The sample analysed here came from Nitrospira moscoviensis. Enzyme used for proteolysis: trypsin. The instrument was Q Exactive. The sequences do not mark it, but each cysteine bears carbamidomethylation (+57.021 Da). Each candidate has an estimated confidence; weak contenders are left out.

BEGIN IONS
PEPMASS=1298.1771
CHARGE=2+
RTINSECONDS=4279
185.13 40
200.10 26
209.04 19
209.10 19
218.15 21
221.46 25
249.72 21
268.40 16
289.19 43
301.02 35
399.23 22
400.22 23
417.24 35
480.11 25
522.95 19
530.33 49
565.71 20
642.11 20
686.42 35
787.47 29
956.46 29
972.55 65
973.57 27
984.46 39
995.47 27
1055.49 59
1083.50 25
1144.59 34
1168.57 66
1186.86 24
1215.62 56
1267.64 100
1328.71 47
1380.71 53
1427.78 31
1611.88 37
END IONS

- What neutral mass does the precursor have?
  2594.340 Da, calculated as (m/z − 1.00728) × 2.

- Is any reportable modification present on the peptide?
  No, none to report.

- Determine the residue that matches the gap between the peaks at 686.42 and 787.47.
  Subtraction gives 101.05, which matches the residue mass of threonine (T) (101.05).

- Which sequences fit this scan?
  ALAQFSGGDHALVIAGDGQTGVLQAAK [firm, 99%]

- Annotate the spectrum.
  218.15 y2
289.19 y3
417.24 y4
530.33 y5
686.42 y7
787.47 y8
972.55 y10
1144.59 y12
1215.62 y13
1328.71 y14
1427.78 y15
1611.88 y17
185.13 b2
984.46 b10
1055.49 b11
1168.57 b12
1267.64 b13
1380.71 b14
399.23 y4-H2O
400.22 y4-NH3
956.46 a10
200.10 int(AQ)
209.10 int(HA)

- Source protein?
  Large ribosomal subunit protein uL4 (rplD, A0A0K2G9L7), residues 142 to 168.

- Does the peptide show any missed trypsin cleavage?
  No.

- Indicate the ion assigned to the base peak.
  Ion b13 is the peak at m/z 1267.64: the first 13 residues (ALAQFSGGDHALV), charge 1+.

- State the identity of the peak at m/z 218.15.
  The annotation at m/z 218.15 is y2, which stands for the last 2 residues (AK), charge 1+.